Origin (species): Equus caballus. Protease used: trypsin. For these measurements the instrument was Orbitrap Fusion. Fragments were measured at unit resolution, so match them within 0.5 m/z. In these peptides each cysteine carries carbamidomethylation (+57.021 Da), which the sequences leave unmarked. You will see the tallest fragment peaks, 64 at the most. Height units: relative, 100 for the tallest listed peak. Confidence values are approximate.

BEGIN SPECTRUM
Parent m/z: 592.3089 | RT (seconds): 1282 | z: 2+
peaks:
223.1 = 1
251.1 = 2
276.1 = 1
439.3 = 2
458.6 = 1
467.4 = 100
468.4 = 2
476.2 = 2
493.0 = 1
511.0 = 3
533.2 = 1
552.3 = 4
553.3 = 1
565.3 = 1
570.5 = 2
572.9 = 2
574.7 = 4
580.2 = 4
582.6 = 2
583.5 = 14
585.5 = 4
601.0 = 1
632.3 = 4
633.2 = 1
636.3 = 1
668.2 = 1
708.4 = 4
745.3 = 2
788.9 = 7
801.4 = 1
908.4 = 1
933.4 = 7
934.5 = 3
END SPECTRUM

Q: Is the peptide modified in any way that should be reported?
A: No.

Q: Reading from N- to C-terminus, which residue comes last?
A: Arginine (R).

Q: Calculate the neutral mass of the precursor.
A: The calculation (m/z − 1.00728) × 2 returns 1182.603 Da.

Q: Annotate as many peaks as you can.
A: 439.3 y3 +YTR; 552.3 y4 +L; 708.4 y6 +GV; 933.4 y8 +PQ; 467.4 y8²⁺; 511.0 y9²⁺ +S; 251.1 b2 +YS; 533.2 b5 +PQG; 632.3 b6 +V; 745.3 b7 +L; 908.4 b8 +Y; 583.5 p-H2O²⁺; 553.3 y4+i; 633.2 b6+i; 934.5 y8+i

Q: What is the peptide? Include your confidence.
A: YSPQGVLYTR (confidence 0.99)

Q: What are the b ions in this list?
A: b2, b5, b6, b7 and b8.

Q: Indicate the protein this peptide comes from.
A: Aldehyde oxidase 1 (F7DBR0), residues 1223 to 1232; it is shared, with other genes numbering 4.

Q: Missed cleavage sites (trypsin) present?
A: There are none.

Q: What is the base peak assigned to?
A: m/z 467.4 is y8²⁺: the last 8 residues (PQGVLYTR), charge 2+.